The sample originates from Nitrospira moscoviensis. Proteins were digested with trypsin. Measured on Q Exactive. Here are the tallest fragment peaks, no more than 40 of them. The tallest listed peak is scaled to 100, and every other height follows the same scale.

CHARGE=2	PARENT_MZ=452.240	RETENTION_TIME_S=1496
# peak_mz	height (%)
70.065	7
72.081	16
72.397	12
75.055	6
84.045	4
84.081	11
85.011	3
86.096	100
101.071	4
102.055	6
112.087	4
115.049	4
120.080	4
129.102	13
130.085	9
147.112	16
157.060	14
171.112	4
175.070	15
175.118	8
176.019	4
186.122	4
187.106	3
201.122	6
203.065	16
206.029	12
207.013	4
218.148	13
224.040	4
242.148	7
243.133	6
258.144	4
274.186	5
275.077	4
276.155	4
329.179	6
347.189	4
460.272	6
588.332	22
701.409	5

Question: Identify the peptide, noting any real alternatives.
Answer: SDLGAIEAK
Certainty: 0.99

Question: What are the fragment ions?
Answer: Imm-E-H2O (84.045) | Imm-K-NH3 (84.081) | Imm-L/I (86.096) | Imm-E (102.055) | y1-H2O (129.102) | y1-NH3 (130.085) | y1 (147.112) | internal LG (171.112) | a2 (175.070) | y2-NH3 (201.122) | b2 (203.065) | y2 (218.148) | internal LGA (242.148) | internal IE (243.133) | y3-H2O (329.179) | y3 (347.189) | y4 (460.272) | y6 (588.332) | y7 (701.409)